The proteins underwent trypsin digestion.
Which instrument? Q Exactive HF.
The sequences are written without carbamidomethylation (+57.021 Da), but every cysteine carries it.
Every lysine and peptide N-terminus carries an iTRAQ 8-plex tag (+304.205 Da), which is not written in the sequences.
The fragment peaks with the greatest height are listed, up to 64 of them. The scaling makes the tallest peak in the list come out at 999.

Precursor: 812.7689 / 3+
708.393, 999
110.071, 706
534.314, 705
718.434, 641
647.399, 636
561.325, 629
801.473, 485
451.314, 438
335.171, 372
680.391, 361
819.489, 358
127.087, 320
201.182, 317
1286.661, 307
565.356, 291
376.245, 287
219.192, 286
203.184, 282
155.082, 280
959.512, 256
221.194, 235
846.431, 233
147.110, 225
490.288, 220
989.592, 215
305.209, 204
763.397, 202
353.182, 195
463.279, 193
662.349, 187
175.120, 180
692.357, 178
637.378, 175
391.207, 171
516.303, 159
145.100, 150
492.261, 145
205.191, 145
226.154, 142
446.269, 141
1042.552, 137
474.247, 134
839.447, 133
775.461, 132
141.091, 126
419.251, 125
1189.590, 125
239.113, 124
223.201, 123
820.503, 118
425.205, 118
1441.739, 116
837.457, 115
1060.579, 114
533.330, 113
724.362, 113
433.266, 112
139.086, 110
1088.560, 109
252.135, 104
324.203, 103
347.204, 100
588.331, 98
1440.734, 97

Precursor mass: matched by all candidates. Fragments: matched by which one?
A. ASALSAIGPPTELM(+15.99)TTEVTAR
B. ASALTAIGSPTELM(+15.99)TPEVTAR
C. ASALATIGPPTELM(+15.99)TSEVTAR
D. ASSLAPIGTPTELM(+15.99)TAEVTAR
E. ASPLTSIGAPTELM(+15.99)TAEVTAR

Choose C, ASALATIGPPTELM(+15.99)TSEVTAR.

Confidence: confident, 99%
Fragment ions: 175.120: y1, 252.135: int(GPP), 347.204: y3, 353.182: int(GPPT), 376.245: b1, 425.205: int(PPTE), 446.269: y4, 463.279: b2, 516.303: b3-H2O, 534.314: b3, 647.399: b4, 662.349: y6, 692.357: y13-CH4SO++, 718.434: b5, 724.362: y13++, 763.397: y7, 801.473: b6-H2O, 819.489: b6, 846.431: y8-CH4SO, 959.512: y9-CH4SO, 989.592: b8, 1088.560: y10-CH4SO, 1286.661: y12-CH4SO, 1440.734: y14-CH4SO, 1441.739: y14-CH4SO 13C